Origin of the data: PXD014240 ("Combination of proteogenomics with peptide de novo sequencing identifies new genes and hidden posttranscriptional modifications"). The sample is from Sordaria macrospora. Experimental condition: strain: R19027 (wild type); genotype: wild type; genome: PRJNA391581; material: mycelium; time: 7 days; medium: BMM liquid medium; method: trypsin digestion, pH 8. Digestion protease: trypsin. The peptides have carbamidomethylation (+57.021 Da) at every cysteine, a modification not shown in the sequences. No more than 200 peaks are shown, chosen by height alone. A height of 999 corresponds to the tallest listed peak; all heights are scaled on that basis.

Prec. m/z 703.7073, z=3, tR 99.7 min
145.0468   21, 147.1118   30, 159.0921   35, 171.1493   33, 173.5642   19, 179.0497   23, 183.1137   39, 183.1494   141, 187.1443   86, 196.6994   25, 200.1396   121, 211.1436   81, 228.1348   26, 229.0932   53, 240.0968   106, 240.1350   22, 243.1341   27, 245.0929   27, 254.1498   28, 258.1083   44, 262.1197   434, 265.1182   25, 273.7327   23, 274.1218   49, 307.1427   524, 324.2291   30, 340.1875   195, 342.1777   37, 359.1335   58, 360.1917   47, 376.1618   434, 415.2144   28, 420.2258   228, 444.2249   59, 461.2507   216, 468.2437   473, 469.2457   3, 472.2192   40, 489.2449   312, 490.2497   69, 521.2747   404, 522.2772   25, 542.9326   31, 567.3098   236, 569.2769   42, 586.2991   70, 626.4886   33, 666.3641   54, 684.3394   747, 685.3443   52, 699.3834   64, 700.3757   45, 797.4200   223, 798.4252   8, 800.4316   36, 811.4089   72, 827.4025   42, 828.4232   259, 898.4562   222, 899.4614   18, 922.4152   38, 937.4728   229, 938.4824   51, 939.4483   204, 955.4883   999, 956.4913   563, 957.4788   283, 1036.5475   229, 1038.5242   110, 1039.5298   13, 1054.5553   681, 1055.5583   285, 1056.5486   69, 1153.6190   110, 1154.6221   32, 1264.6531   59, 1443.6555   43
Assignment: FNNLPLEQVVGTIYTLCK
ID confidence: near certain, 99%
Modified residues: only the fixed ones
Elemental formula: C96H153N23O28S
Precursor error: +1.2 ppm
Share of listed intensity explained: 90%
Source protein: PUM-HD domain-containing protein (SMACR_12592, A0A8S8ZTK2)
Position in protein: 259-276
Organism: Sordaria macrospora
Precursor neutral mass: 2108.100 Da
Order not fixed by the main ion series: F1-N2
Explained peaks: [(955.4883, "y8+"), (684.3394, "y5+"), (1054.5553, "y9+"), (956.4913, "y8+ isotope"), (307.1427, "y2+"), (468.2437, "internal PLEQ"), (262.1197, "b2+"), (376.1618, "b3+"), (521.2747, "y4+"), (489.2449, "b4+"), (1055.5583, "y9+ isotope"), (828.4232, "b7+"), (567.3098, "internal PLEQV"), (937.4728, "y8-H2O+"), (1036.5475, "y9-H2O+"), (420.2258, "y3+"), (797.4200, "y6+"), (898.4562, "y7+"), (461.2507, "a4+"), (939.4483, "b8-NH3+"), (340.1875, "internal PLE"), (183.1494, "internal LP-CO"), (200.1396, "internal NL-CO"), (1153.6190, "y10+"), (1038.5242, "b9-NH3+"), (240.0968, "internal EQ-H2O"), (211.1436, "internal LP"), (811.4089, "b7-NH3+"), (586.2991, "b5+"), (490.2497, "b4+ isotope"), (699.3834, "b6+"), (1264.6531, "y11-NH3+"), (359.1335, "b3-NH3+"), (229.0932, "internal NN"), (685.3443, "y5+ isotope"), (938.4824, "y8-H2O+ isotope"), (274.1218, "internal LC"), (258.1083, "internal EQ"), (569.2769, "b5-NH3+"), (472.2192, "b4-NH3+"), (342.1777, "internal NNL"), (800.4316, "a7+"), (1154.6221, "y10+ isotope"), (324.2291, "internal LPL"), (147.1118, "y1+"), (243.1341, "internal LE"), (245.0929, "b2-NH3+"), (228.1348, "internal NL"), (265.1182, "internal YT"), (522.2772, "y4+ isotope"), (899.4614, "y7+ isotope"), (1039.5298, "b9-NH3+ isotope"), (798.4252, "y6+ isotope"), (469.2457, "internal PLEQ isotope")]